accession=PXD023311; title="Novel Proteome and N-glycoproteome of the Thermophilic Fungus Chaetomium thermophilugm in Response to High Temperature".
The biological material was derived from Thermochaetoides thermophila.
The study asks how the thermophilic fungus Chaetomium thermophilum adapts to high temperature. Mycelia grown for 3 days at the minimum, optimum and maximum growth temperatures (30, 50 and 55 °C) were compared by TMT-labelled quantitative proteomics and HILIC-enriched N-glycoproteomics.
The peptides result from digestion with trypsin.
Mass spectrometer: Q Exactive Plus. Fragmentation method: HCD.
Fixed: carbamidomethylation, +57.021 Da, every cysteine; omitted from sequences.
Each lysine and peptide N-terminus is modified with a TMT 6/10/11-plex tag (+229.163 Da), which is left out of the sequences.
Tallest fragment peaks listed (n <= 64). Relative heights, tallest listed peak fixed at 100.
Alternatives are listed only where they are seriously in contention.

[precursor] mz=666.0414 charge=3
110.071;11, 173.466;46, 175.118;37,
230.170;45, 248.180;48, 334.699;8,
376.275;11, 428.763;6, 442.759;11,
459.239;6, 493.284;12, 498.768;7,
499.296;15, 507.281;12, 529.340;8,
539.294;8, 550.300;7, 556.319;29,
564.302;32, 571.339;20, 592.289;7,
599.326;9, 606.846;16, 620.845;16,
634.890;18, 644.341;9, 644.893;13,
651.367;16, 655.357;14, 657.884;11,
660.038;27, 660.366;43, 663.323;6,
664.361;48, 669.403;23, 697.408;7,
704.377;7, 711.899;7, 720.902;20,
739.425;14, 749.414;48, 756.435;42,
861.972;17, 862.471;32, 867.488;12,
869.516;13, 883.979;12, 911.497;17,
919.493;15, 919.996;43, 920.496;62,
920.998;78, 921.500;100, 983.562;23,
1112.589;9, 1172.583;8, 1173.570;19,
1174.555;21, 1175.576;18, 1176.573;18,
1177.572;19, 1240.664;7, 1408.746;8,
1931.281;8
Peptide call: TTRPAQENISLGPQVR
Probability: 99%
Modified residues: only the fixed ones
Elemental formula: C82[13C]4H147N26[15N]O27
Theoretical neutral mass: 1995.1064 Da
Bond coverage: 10 of 15
Protein: 40S ribosomal protein S14-like protein (CTHT_0071230, G0SFL1)
Protein positions: 6-21
Precursor neutral mass: 1995.102 Da
What each peak is: b12^2+ 749.414, b10^2+ 664.361, tag ion 230.170, prec-17^3+ 660.366, y7 756.435, y1 175.118, b14^2+ isotope 862.471, b8^2+ 564.302, y5 556.319, prec-18^3+ 660.038, y6 669.403, y9 983.562, b3-17 571.339, b11^2+ 720.902, b14^2+ 861.972, b15^2+ 911.497, b9^2+ 620.845, y4 499.296, b5-17 739.425, b10-18^2+ 655.357, y8 869.516, b6-17 867.488, b7^2+ 507.281, b6^2+ 442.759, y5-17 539.294, y13 1408.746, b4-17^2+ 334.699, b11-18^2+ 711.899, b7-17^2+ 498.768